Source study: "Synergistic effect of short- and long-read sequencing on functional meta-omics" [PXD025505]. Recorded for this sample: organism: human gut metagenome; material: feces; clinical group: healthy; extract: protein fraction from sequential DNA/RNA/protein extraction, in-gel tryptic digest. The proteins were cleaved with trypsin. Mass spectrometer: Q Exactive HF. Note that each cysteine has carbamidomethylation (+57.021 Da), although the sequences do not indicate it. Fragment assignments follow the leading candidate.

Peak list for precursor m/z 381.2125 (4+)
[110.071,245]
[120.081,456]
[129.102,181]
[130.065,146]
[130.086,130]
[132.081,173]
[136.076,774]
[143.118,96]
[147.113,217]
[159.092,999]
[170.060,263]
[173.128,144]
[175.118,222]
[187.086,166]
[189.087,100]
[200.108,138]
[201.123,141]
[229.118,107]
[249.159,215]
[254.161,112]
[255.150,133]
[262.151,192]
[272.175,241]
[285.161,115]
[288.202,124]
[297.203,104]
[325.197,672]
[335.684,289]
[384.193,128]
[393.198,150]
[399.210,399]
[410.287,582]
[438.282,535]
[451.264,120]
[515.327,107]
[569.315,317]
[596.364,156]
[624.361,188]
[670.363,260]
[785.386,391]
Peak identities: 175.118 (y1 +R), 262.151 (y2 +S), 399.210 (y3 +H), 200.108 (y3(2+)), 569.315 (y5 +GI), 285.161 (y5(2+)), 670.363 (y6 +T), 335.684 (y6(2+)), 785.386 (y7 +D), 393.198 (y7(2+)), 254.161 (b2 +RP), 325.197 (b3 +A), 438.282 (b4 +I), 624.361 (b5 +W), 384.193 (y7-18(2+)), 297.203 (a3), 410.287 (a4), 596.364 (a5), 201.123 (ID-28 internal), 229.118 (ID internal), 110.071 (imm. H), 159.092 (imm. W)
Proposed sequence: RPAIWIDTGIHSR
Confidence in the match: secure, 99%
Modifications: none
Chemical formula: C68H108N22O18
Error: -0.2 ppm
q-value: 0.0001
Residues the ladder does not order: R1-P2, G9-I10